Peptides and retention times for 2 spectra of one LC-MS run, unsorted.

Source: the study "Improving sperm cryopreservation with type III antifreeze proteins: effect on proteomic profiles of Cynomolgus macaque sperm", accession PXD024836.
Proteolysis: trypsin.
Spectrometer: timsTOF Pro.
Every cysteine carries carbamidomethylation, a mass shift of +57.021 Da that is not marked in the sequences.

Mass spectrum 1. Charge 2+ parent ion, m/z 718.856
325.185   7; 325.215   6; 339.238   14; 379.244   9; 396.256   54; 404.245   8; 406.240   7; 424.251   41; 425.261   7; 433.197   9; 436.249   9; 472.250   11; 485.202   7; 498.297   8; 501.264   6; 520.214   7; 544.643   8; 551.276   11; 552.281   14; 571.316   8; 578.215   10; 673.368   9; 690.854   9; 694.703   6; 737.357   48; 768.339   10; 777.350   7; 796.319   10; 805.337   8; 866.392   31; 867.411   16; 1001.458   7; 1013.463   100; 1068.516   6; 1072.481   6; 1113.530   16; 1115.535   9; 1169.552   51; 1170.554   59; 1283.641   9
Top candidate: GPLGVFEWDAFAK
Confidence: 0.99
Fragment matches:
y_8 1013.463
y_10 iso1 1170.554
a_5 396.256
y_10 1169.552
y_6 737.357
b_5 424.251
y_7 866.392
y_5 551.276
int(FEWD) 578.215
y_4 436.249
b_6 571.316
b_5-H2O 406.240
b_4 325.185
b_9 1001.458
int(WDAF) 520.214
b_10 1072.481
Elution time: 72.0 minutes

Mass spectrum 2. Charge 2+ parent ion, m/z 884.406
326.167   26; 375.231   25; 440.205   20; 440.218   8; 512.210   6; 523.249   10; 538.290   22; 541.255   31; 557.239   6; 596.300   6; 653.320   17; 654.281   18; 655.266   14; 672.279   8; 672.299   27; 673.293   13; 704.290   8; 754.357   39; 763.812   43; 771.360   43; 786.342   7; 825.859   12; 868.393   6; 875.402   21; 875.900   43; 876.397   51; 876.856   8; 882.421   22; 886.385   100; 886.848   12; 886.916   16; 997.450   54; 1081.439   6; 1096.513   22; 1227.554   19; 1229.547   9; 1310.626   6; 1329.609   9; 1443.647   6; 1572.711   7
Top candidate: PVENTMVDQTDYSIR
Confidence: 0.99
Fragment matches:
b_8 886.385
y_8 997.450
precursor-NH3++ iso1 876.397
b_7 771.360
precursor-NH3++ 875.900
y_6 754.357
b_5 541.255
b_6 672.299
b_3 326.167
y_3 375.231
y_9 1096.513
y_4 538.290
y_7 882.421
precursor-H2O++ 875.402
b_4 440.205
y_10 1227.554
b_6-H2O 654.281
y_5 653.320
b_6-NH3 655.266
b_5-H2O 523.249
y_13++ 786.342
Elution time: 38.2 minutes